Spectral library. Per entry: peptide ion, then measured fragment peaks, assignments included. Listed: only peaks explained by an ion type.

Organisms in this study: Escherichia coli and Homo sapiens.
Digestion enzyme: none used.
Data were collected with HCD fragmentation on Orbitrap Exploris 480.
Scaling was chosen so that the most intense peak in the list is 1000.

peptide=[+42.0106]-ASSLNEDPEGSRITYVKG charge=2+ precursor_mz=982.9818
(1206.648,1000) = y11
(270.109,435) = b3-H2O
(204.134,360) = y2
(383.193,294) = b4-H2O
(603.827,254) = y11++
(1564.761,243) = y14
(1321.676,222) = y12
(288.119,221) = b3
(1761.834,185) = b16
(401.203,167) = b4
(974.482,158) = p-H2O++ iso1
(1662.766,134) = b15
(980.553,130) = y9
(644.289,128) = b6
(1450.720,123) = y13
(973.985,105) = p-H2O++
(136.075,103) = Imm-Y
(1733.834,88) = a16
(303.202,86) = y3
(1499.706,78) = b14
(782.885,66) = y14++
Certainty: 99%

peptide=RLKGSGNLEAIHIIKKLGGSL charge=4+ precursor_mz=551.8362
(110.072,1000) = Imm-H
(815.541,359) = y8
(689.926,329) = y13++
(702.460,256) = y7
(426.243,226) = b12+++
(513.789,224) = b10++
(638.862,216) = b12++
(132.102,195) = y1
(533.347,174) = y10++
(625.409,171) = y12++
(547.583,165) = p-NH3++++
(746.479,163) = y14++
(570.332,162) = b11++
(547.835,150) = p-NH3++++ iso1
(928.627,141) = y9
(399.752,138) = y8-NH3++
(696.383,134) = b7-NH3
(574.363,131) = y6
(201.124,129) = y2-H2O
(478.273,124) = b9++
(713.410,124) = b7
(316.129,119) = int. GSGN
(680.920,112) = y13-H2O++
(547.336,101) = p-H2O++++
Certainty: 99%

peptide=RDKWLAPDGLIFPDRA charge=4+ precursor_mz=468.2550
(458.236,1000) = y4
(120.081,967) = Imm-F
(605.305,418) = y5
(576.812,195) = b10++
(229.622,161) = y4++
(520.270,146) = b9++
(246.156,145) = y2
(1152.616,118) = b10
(770.433,109) = b6
(213.087,105) = int. PD
(361.183,79) = y3
(1039.533,78) = b9
(270.109,72) = int. PDG
(718.389,68) = y6
(303.155,63) = y5++
(383.191,52) = int. PDGL
(441.208,49) = y4-NH3
(699.396,44) = b5
(568.307,43) = b10-H2O++ iso1
(567.804,39) = b10-H2O++
(185.092,38) = int. PD-CO
(1124.625,35) = a10
Certainty: 99%

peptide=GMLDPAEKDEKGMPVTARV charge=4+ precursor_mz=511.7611
(642.394,1000) = y6
(161.074,782) = a2
(543.286,716) = y15+++
(446.272,481) = y4
(814.426,469) = y15++
(321.700,440) = y6++
(189.069,297) = b2
(830.456,282) = y8
(201.123,229) = int. VT
(229.118,207) = int. LD
(765.903,161) = y14++
(545.340,144) = y5
(730.384,137) = y13++
(581.631,115) = y16+++
(169.097,111) = int. PA
(183.113,109) = int. VT-H2O
(541.261,95) = int. PAEKD
(666.360,92) = y12++ iso1
(665.861,90) = y12++
(619.330,90) = y17+++
(871.941,81) = y16++
(345.225,73) = y3
(141.102,69) = int. PA-CO
Certainty: 99%